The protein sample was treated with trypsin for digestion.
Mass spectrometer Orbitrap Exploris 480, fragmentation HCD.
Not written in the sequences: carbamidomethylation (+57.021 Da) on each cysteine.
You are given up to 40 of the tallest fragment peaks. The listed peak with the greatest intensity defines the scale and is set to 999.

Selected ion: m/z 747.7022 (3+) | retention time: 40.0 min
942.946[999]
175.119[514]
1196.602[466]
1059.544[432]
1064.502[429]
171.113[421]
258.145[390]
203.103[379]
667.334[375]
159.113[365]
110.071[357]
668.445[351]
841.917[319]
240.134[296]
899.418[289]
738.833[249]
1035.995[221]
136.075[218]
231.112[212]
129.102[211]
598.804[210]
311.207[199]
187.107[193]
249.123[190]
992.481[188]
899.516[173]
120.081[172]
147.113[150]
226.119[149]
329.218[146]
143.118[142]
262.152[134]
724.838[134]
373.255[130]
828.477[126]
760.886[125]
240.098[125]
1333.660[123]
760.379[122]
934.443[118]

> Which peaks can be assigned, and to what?
- y1 +R, 175.119
- y3 +VV, 373.255
- y6 +PVV, 668.445
- y7 +C, 828.477
- y8 +A, 899.516
- y9 +C, 1059.544
- y10 +H, 1196.602
- y10(2+), 598.804
- y11 +H, 1333.660
- y11(2+), 667.334
- y13(2+) +SV, 760.379
- y14(2+) +Y, 841.917
- y16(2+) +SD, 942.946
- y17(2+) +V, 992.481
- y18(2+) +S, 1035.995
- y19(2+) +G, 1064.502
- b2 +LG, 171.113
- b3 +S, 258.145
- b3-H2O, 240.134
- a2, 143.118
- int. SV-CO, 159.113
- int. SV, 187.107
- H immonium, 110.071
- Y immonium, 136.075
- y13(2+) iso1, 760.886

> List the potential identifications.
1) LGSVSDYSVHHCACPVVVVR [99%]